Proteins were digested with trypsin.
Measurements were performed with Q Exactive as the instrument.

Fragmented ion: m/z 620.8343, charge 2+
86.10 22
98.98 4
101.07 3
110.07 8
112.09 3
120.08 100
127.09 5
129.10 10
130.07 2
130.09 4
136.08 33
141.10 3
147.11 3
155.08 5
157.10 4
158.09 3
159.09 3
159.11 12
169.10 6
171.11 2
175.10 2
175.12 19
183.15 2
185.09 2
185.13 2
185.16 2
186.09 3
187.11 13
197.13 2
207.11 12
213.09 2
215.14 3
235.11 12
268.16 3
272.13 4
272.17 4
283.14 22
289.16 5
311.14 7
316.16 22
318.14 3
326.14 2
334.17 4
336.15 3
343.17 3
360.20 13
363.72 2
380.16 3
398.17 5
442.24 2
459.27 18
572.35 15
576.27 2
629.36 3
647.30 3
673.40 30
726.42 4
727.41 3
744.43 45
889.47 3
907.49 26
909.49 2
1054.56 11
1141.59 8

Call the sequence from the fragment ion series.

In neutral form, the 2+ precursor at m/z 620.8343 has a mass of 1239.654 Da.

Series: y; read from: C-terminus; start: water plus a proton (19.018):
y1 175.12: +156.10 = R
y2 289.16: +114.04 = N
y3 360.20: +71.04 = A
y4 459.27: +99.07 = V
y5 572.35: +113.08 = L/I
y6 673.40: +101.05 = T
y7 744.43: +71.03 = A
y8 907.49: +163.06 = Y
y9 1054.56: +147.07 = F
y10 1141.59: +87.03 = S
Remaining mass between the last y ion and MH+: 99.07 = V

b series, N-terminal end first, starting from the mass of a proton (1.007):
b2 187.11: +186.10 = a gap that could be S + V
b3 334.17: +147.06 = F

It matches VSFYATLVANR, which is 1239.661 Da by calculation. The masses do not tell L from I, so that choice is not read from the ladders.

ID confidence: 0.99
Peak annotations: 86.10 imm(L/I), 112.09 imm(R-NH3), 120.08 imm(F), 136.08 imm(Y), 158.09 y1-NH3, 159.11 a2, 169.10 b2-H2O, 171.11 int VA, 175.12 y1, 186.09 int AN, 187.11 b2, 197.13 int TL-H2O, 207.11 int SF-CO, 215.14 int TL, 235.11 int SF, 272.13 y2-NH3, 283.14 int FY-CO, 289.16 y2, 311.14 int FY, 316.16 b3-H2O, 318.14 int YAT-H2O, 334.17 b3, 336.15 int YAT, 343.17 y3-NH3, 360.20 y3, 363.72 y7-H2O++, 380.16 int SFY-H2O, 398.17 int SFY, 442.24 y4-NH3, 459.27 y4, 572.35 y5, 673.40 y6, 726.42 y7-H2O, 727.41 y7-NH3, 744.43 y7, 907.49 y8, 1054.56 y9, 1141.59 y10